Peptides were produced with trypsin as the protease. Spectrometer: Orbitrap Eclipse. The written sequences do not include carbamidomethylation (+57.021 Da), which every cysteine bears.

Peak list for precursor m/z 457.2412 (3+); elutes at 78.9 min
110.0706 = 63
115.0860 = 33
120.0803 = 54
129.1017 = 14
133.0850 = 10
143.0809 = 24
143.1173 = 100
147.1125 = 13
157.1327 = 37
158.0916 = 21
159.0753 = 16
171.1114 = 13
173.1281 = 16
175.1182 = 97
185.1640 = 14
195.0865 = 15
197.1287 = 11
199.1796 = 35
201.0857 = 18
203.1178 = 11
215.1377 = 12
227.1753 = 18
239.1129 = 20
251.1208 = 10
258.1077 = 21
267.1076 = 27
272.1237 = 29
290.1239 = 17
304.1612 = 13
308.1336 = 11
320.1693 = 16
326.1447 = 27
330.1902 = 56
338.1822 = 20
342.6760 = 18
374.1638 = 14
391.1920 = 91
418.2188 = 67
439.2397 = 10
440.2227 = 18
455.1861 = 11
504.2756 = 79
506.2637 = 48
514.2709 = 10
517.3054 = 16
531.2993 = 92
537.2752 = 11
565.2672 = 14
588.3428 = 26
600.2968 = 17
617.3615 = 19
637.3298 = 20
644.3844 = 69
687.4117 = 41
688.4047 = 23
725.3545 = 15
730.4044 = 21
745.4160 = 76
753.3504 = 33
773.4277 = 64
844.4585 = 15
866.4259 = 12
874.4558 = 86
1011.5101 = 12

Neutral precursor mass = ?
Mass (neutral) 1368.702 Da, computed as (m/z − 1.00728) × 3.

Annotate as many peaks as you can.
175.1182 -> y1 +R | 304.1612 -> y2 +E | 391.1920 -> y3 +S | 504.2756 -> y4 +L | 617.3615 -> y5 +L | 688.4047 -> y6 +A | 745.4160 -> y7 +G | 874.4558 -> y8 +E | 1011.5101 -> y9 +H | 506.2637 -> y9++ | 600.2968 -> y11++ +ST | 171.1114 -> b2 +GL | 753.3504 -> b8 | 866.4259 -> b9 +L | 158.0916 -> y1-NH3 | 374.1638 -> y3-NH3 | 143.1173 -> a2 | 725.3545 -> a8 | 199.1796 -> int(LL-CO) | 227.1753 -> int(LL) | 239.1129 -> int(TH) | 258.1077 -> int(EGA) | 267.1076 -> int(HE) | 308.1336 -> int(STH-H2O) | 326.1447 -> int(STH) | 455.1861 -> int(STHE) | 110.0706 -> H immonium

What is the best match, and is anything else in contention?
GLSTHEGALLSER
Confidence in the match: almost certain, 99%

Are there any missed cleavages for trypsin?
No.

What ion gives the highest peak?
You are looking at a2 at m/z 143.1173, which corresponds to the first 2 residues (GL), charge 1+, minus CO.

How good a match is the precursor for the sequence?
The calculated m/z equals 457.2405; accordingly, the error equals +1.5 ppm.

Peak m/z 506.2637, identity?
mz=506.2637; ion=y9++; description=the last 9 residues (HEGALLSER), charge 2+